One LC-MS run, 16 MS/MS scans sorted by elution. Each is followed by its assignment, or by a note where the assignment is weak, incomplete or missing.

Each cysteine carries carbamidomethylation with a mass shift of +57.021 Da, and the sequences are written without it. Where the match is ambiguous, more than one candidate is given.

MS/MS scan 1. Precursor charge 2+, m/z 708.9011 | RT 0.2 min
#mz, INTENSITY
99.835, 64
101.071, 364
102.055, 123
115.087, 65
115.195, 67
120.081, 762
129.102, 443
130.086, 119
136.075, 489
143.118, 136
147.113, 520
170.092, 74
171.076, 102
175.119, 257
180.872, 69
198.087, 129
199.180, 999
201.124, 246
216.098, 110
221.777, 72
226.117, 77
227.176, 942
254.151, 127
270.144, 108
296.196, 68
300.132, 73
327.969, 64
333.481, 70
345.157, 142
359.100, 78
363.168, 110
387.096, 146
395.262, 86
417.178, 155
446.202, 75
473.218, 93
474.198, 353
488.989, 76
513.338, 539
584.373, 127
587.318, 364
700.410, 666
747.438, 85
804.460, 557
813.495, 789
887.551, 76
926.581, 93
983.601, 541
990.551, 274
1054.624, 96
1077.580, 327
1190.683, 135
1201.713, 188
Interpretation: QSFAGIIIGNQIR [confident, 99%]
Calculated monoisotopic mass: 1415.7885 Da
Bonds covered: 8 of 12
Peaks accounted for:
101.071	a1
120.081	Imm-F
175.119	y1
198.087	b2-H2O
199.180	internal-II-CO
216.098	b2
227.176	internal-II
300.132	internal-GNQ
345.157	b3-H2O
363.168	b3
417.178	b4-NH3
473.218	b5-H2O
474.198	b5-NH3
587.318	y5
700.410	y6
813.495	y7
926.581	y8
983.601	y9
1054.624	y10
1201.713	y11

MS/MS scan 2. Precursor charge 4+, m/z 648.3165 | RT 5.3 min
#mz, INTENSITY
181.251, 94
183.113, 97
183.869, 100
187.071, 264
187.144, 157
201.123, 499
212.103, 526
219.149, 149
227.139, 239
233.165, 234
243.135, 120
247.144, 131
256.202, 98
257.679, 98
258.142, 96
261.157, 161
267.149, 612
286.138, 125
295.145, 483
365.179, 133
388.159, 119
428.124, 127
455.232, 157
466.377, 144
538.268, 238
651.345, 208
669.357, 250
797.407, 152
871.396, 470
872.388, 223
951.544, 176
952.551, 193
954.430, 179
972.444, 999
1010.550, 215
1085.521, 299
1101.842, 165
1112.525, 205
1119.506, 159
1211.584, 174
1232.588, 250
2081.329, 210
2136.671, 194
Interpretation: KYYTLQGEEVFFLTGTDEHGQK [probable, 90%]
Calculated monoisotopic mass: 2589.2387 Da
Bonds covered: 9 of 21
Organism: Helicobacter pylori
Peaks accounted for:
258.142	y2-NH3
455.232	b3
538.268	b4-H2O
651.345	b5-H2O
669.357	b5
797.407	b6
871.396	y8
954.430	y9-H2O
972.444	y9
1085.521	y10
1112.525	b9
1211.584	b10
1232.588	y11

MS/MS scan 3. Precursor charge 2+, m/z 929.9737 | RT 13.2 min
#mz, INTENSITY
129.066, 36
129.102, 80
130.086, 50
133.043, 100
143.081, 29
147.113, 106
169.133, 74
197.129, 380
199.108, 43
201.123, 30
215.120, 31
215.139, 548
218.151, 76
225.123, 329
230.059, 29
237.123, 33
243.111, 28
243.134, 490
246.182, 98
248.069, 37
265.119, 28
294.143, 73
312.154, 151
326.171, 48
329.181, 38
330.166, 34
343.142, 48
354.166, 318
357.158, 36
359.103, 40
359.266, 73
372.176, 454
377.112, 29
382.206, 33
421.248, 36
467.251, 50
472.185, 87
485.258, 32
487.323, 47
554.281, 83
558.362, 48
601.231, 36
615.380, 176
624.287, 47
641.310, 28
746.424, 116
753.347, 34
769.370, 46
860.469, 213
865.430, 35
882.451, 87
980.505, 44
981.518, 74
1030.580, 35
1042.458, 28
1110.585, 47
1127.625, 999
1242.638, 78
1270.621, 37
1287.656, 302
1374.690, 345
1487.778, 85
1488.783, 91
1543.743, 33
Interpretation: EIELSCPVANMGAQLVK [confident, 99%]
Calculated monoisotopic mass: 1857.9329 Da
Bonds covered: 14 of 16
Organism: Helicobacter pylori
Peaks accounted for:
129.066	internal-GA
129.102	y1-H2O
130.086	y1-NH3
133.043	Imm-C(cam)
147.113	y1
169.133	internal-PV-CO
197.129	internal-PV
201.123	internal-LS
215.139	a2
225.123	b2-H2O
230.059	internal-SC-H2O
243.134	b2
246.182	y2
248.069	internal-SC
312.154	internal-ELS-H2O
330.166	internal-ELS
354.166	b3-H2O
357.158	internal-CPV
359.266	y3
372.176	b3
382.206	internal-PVAN
467.251	b4-H2O
485.258	b4
487.323	y4
554.281	b5-H2O
558.362	y5
615.380	y6
746.424	y7
860.469	y8
1030.580	y10
1127.625	y11
1270.621	y12-NH3
1287.656	y12
1374.690	y13
1487.778	y14
1488.783	y14 M+1

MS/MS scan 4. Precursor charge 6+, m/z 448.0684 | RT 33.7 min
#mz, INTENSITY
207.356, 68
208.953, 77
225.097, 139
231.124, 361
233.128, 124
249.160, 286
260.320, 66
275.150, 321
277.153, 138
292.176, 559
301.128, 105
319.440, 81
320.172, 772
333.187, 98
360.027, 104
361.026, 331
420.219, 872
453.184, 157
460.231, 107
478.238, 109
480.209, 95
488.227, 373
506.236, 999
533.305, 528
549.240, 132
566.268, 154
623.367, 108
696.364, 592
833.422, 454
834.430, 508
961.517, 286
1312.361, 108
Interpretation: RYEGINSHNLYLYVKHYLSSAR [probable, 90%]
Calculated monoisotopic mass: 2682.3667 Da
Bonds covered: 8 of 21
Organism: Helicobacter pylori
Peaks accounted for:
225.097	internal-SH
249.160	internal-LY-CO
277.153	internal-LY
292.176	a2
301.128	internal-HY
320.172	b2
333.187	y3
420.219	y4
453.184	internal-NSHN
478.238	a4
488.227	b4-H2O
506.236	b4
533.305	y5
696.364	y6
833.422	y7
961.517	y8

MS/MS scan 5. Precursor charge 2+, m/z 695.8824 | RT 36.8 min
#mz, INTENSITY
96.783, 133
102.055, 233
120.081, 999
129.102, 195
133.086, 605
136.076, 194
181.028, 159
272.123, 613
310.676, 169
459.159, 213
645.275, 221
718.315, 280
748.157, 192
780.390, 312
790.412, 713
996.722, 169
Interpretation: GDVLLLLYNQDK [possible, 60%]
Peaks accounted for:
129.102	y1-H2O
136.076	Imm-Y
272.123	b3
780.390	y6

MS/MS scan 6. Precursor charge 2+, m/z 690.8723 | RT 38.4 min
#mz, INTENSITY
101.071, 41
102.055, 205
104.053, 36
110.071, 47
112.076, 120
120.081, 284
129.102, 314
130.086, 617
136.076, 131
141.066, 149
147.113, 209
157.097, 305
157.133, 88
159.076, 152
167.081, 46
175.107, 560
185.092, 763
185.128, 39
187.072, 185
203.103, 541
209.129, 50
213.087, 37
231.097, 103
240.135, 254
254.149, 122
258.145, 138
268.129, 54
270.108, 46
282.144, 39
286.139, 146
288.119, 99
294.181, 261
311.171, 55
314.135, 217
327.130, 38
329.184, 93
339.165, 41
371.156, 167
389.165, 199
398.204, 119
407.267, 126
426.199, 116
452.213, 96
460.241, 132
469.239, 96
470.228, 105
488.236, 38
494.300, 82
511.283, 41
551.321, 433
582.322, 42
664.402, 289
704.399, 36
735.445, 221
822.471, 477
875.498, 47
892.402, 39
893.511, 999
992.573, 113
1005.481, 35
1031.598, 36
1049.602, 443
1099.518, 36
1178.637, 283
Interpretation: TTEGVASAIGSIFK [confident, 99%]
Calculated monoisotopic mass: 1379.7296 Da
Bonds covered: 12 of 13
Organism: Helicobacter pylori
Peaks accounted for:
102.055	Imm-E
120.081	Imm-F
129.102	y1-H2O
130.086	y1-NH3
141.066	internal-AS-H2O
147.113	y1
157.097	internal-GV
157.133	internal-AI-CO
159.076	internal-AS
175.107	a2
185.092	b2-H2O
185.128	internal-AI
187.072	internal-EG
203.103	b2
213.087	internal-TE-H2O
231.097	internal-TE
240.135	internal-VAS-H2O
258.145	internal-VAS
268.129	internal-EGV-H2O
270.108	internal-TEG-H2O
286.139	internal-EGV
288.119	internal-TEG
294.181	y2
314.135	b3-H2O
329.184	internal-VASA
371.156	b4-H2O
389.165	b4
407.267	y3
460.241	a5
470.228	b5-H2O
488.236	b5
494.300	y4
551.321	y5
664.402	y6
735.445	y7
822.471	y8
875.498	y9-H2O
893.511	y9
992.573	y10
1031.598	y11-H2O
1049.602	y11
1178.637	y12

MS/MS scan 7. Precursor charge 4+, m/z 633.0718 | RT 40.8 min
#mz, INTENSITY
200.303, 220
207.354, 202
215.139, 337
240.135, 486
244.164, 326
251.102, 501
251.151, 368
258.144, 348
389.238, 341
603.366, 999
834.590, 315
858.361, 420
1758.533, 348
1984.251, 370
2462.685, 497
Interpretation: DYIHVDDLANAHLASYQTLLEK [possible, 60%]
Peaks accounted for:
215.139	internal-TL
251.102	a2
251.151	internal-IH
258.144	y2-H2O
389.238	y3
603.366	y5
858.361	b7

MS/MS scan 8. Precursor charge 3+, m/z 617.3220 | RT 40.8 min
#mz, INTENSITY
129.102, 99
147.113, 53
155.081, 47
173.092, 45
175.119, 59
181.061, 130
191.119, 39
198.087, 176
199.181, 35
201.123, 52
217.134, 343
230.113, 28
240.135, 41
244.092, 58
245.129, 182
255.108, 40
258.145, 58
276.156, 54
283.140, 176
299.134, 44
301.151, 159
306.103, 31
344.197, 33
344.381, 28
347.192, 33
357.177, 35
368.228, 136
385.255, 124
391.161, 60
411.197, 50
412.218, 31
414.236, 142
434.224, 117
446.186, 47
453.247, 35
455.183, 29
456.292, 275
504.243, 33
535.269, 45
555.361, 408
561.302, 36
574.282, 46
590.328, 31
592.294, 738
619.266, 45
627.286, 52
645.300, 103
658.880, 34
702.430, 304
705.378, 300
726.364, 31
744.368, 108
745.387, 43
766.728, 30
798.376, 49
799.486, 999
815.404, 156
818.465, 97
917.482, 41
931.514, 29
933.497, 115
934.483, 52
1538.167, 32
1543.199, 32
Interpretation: ATQIFDQLDLIGTSAEK [confident, 99%]
Calculated monoisotopic mass: 1848.9469 Da
Bonds covered: 13 of 16
Peaks accounted for:
129.102	y1-H2O
147.113	y1
155.081	b2-H2O
173.092	b2
258.145	y2-H2O
276.156	y2
283.140	b3-H2O
301.151	b3
347.192	y3
357.177	internal-DQL
391.161	internal-FDQ
414.236	b4
434.224	y4
504.243	internal-QIFD
535.269	y5
561.302	b5
574.282	y6-H2O
592.294	y6
705.378	y7
818.465	y8
917.482	b8
933.497	y9

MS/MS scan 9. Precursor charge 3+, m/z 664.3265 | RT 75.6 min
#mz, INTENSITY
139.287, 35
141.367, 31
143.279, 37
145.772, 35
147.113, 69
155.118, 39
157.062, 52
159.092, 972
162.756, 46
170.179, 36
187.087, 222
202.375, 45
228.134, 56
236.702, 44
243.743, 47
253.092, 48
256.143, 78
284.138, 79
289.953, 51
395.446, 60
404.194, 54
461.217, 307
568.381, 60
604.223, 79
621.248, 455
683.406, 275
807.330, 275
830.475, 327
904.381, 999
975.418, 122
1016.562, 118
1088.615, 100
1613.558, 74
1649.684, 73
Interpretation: KGVALVDFWAPWCGPCK [confident, 99%]
Calculated monoisotopic mass: 1989.9593 Da
Bonds covered: 10 of 16
Organism: Helicobacter pylori
Peaks accounted for:
147.113	y1
159.092	Imm-W
228.134	internal-GVA
256.143	internal-PW-CO
284.138	internal-PW
404.194	y3
461.217	y4
568.381	b6
604.223	y5-NH3
621.248	y5
683.406	b7
807.330	y6
830.475	b8
904.381	y7
975.418	y8
1016.562	b9

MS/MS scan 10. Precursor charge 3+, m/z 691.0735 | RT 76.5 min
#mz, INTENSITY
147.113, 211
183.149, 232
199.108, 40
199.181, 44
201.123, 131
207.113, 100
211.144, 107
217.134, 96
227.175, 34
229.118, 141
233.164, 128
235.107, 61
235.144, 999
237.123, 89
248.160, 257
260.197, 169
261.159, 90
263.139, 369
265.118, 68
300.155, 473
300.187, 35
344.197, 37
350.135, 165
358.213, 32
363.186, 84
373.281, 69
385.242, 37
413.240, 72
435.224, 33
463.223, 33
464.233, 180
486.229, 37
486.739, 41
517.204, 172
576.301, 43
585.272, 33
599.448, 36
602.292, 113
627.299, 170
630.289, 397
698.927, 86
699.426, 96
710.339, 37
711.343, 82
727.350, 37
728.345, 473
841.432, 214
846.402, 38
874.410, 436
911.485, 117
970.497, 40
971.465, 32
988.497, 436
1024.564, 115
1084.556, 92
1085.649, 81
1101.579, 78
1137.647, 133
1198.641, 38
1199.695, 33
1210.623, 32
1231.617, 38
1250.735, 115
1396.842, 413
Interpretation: VYADLLPTLNKEDILLIK [probable, 90%]
Calculated monoisotopic mass: 2070.1976 Da
Bonds covered: 7 of 17
Peaks accounted for:
147.113	y1
235.144	a2
260.197	y2
263.139	b2
300.155	internal-ADL
350.135	internal-YAD
373.281	y3
413.240	internal-ADLL
599.448	y5
698.927	y12++
699.426	y12++ M+1
1085.649	y9
1396.842	y12
Apparently also in the isolation window: YSEHIPFPIFLTYTDTK (3+), giving y2 248.160, y3 363.186, y4 464.233, b4 517.204, y5 627.299, b5 630.289, y6 728.345, y7 841.432, b7 874.410, b8 971.465, y8 988.497, y9 1101.579, y10 1198.641, b10 1231.617

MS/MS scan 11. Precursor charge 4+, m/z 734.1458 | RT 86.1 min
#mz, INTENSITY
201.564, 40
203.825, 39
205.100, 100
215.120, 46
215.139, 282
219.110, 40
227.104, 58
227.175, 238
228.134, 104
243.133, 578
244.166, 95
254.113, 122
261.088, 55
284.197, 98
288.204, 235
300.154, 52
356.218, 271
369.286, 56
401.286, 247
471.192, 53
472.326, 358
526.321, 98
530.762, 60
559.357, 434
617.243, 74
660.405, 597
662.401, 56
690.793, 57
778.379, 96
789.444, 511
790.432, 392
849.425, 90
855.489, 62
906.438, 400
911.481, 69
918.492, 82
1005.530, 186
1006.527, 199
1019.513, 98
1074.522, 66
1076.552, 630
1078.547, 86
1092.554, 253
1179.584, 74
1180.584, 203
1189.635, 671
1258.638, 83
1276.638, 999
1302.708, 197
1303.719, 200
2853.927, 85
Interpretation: NIALHDNQLGLLIEIPSSSEETSAILR [confident, 99%]
Calculated monoisotopic mass: 2932.5506 Da
Bonds covered: 18 of 26
Peaks accounted for:
215.139	internal-IE-CO
227.175	internal-LL
228.134	b2
243.133	internal-IE
284.197	internal-LGL
288.204	y2
356.218	internal-LIE
401.286	y3
472.326	y4
559.357	y5
617.243	internal-PSSSEE
660.405	y6
778.379	b7
789.444	y7
906.438	b8
918.492	y8
1005.530	y9
1006.527	y9 M+1
1019.513	b9
1076.552	b10
1092.554	y10
1179.584	y11
1189.635	b11
1258.638	y12-H2O
1276.638	y12
1302.708	b12
1303.719	b12 M+1

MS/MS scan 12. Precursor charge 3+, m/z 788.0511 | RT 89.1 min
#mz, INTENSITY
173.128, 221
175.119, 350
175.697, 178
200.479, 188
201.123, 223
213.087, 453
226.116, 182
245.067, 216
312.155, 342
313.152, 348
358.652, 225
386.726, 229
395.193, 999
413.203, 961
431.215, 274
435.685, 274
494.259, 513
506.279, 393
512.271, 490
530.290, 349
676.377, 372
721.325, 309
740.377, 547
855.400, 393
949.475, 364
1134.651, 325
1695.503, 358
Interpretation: ETVTVVPGASFFNSADSFAM(ox)IR [probable, 90%]
Calculated monoisotopic mass: 2361.1311 Da
Bonds covered: 6 of 21
Peaks accounted for:
173.128	internal-TV-CO
175.119	y1
201.123	internal-TV
213.087	b2-H2O
312.155	b3-H2O
313.152	internal-PGAS
413.203	b4-H2O
431.215	b4
506.279	y4
512.271	b5-H2O
530.290	b5
676.377	y6-CH4SO
740.377	y6
855.400	y7
949.475	y9-CH4SO

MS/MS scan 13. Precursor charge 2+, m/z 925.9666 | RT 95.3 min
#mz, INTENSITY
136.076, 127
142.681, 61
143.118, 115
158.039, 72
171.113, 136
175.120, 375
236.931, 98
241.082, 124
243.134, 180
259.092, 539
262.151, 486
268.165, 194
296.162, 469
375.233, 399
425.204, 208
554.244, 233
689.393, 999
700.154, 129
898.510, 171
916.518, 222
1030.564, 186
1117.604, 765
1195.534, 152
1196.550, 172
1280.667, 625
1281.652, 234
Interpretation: QAIEEYSNNISNLLSR [confident, 99%]
Calculated monoisotopic mass: 1849.9170 Da
Bonds covered: 8 of 15
Peaks accounted for:
136.076	Imm-Y
175.120	y1
241.082	internal-EE-H2O
243.134	internal-IE
259.092	internal-EE
262.151	y2
296.162	b3-NH3
375.233	y3
425.204	b4-NH3
554.244	b5-NH3
689.393	y6
898.510	y8-H2O
916.518	y8
1030.564	y9
1117.604	y10
1280.667	y11

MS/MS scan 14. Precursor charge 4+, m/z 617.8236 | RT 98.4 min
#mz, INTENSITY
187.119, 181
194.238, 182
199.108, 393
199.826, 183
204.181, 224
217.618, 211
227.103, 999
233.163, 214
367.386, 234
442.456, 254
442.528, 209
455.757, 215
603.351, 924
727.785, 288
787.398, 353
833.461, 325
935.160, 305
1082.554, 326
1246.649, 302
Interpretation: AGYPGVELIIFPEYSTQGLNTAK [possible, 60%]
Peaks accounted for:
603.351	y6
787.398	b8
1082.554	y10

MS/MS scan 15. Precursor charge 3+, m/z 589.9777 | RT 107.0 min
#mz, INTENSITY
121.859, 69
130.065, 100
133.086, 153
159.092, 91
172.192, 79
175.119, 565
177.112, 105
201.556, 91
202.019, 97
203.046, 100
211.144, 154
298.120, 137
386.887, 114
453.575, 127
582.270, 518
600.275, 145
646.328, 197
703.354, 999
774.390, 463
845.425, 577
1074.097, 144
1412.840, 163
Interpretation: EWGNIPIIAAGGIWDR [probable, 90%]
Calculated monoisotopic mass: 1766.9104 Da
Bonds covered: 6 of 15
Peaks accounted for:
159.092	Imm-W
175.119	y1
211.144	internal-IP
298.120	b2-H2O
582.270	b5-H2O
600.275	b5
646.328	y5
703.354	y6
774.390	y7
845.425	y8

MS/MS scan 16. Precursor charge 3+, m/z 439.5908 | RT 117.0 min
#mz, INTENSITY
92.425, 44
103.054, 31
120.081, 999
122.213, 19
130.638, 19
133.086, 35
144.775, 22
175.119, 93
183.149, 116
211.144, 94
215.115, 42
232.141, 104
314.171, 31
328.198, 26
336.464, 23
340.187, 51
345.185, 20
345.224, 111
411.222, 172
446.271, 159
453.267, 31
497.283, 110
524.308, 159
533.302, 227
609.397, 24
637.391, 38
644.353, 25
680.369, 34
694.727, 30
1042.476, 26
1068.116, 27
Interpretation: LPLEALFSTLGR [confident, 99%]
Calculated monoisotopic mass: 1315.7500 Da
Bonds covered: 9 of 11
Peaks accounted for:
120.081	Imm-F
175.119	y1
183.149	a2
211.144	b2
215.115	y2-NH3
232.141	y2
314.171	internal-LEA
328.198	y3-NH3
340.187	internal-PLE
345.224	y3
411.222	internal-PLEA
446.271	y4
453.267	b4
524.308	b5
533.302	y5
609.397	a6
637.391	b6
680.369	y6

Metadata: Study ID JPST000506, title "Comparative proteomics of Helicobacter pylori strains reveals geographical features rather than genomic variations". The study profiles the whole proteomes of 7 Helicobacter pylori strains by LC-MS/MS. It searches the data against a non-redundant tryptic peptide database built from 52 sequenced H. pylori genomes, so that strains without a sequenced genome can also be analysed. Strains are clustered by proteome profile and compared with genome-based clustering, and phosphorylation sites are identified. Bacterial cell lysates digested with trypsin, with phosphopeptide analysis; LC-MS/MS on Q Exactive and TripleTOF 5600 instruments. Experimental condition: organism: Helicobacter pylori. Proteolysis was carried out with trypsin.